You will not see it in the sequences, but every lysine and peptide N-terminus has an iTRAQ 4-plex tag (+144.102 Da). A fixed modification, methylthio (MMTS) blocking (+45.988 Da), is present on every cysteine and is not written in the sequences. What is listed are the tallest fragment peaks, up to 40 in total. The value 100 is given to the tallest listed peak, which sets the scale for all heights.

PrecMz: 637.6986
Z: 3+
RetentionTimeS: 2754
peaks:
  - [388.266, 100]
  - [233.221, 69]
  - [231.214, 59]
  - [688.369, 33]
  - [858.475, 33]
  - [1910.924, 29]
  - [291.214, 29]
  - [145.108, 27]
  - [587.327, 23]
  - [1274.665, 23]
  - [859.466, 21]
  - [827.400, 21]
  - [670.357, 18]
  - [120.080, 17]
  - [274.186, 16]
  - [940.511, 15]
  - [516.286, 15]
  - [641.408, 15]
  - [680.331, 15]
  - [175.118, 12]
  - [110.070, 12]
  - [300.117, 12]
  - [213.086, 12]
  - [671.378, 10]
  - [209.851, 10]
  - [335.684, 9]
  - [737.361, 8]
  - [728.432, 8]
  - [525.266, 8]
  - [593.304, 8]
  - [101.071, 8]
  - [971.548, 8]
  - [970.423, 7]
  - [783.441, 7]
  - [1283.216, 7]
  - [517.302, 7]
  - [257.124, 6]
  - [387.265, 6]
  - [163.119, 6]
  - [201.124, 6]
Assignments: 291.214 -> y1 | 388.266 -> y2 | 641.408 -> y5 | 728.432 -> y6 | 940.511 -> y8 | 516.286 -> b5 | 587.327 -> b6 | 688.369 -> b7 | 858.475 -> b9 | 971.548 -> b10 | 274.186 -> y1-NH3 | 670.357 -> b7-H2O | 783.441 -> b8-H2O | 213.086 -> PD internal | 300.117 -> PDS internal | 145.108 -> intact tag
ID: AGSGVATLGLPDSPGVPK, 0.99
Modifications: only the fixed ones | Molecular formula: C79[13C]6H143N21[15N]2O26 | Monoisotopic mass: 1910.0717 Da | Intensity explained: 49% | Bond coverage: 9 of 17 | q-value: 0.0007 | Precursor neutral mass: 1910.074 Da

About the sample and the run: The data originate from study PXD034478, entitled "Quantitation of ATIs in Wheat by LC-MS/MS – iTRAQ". Species in the dataset: Triticum aestivum and Triticum turgidum subsp. durum. Flour extracted with 50% 1-propanol/Tris/DTT (total extractable protein), acetone precipitation, trypsin digestion, iTRAQ 4-plex labelling, high-pH RP fractionation into 12 fractions, nanoLC on PepMap C18 with Q Exactive HF DDA. Sample details: material: wholemeal flour (grain); extract: total extractable protein (50% 1-propanol, Tris-HCl, DTT), tryptic peptides; itraq mix: control cultivar (114, 116) and ATI-silenced line (115, 117). Cleavage enzyme: trypsin. Data were collected on Q Exactive HF.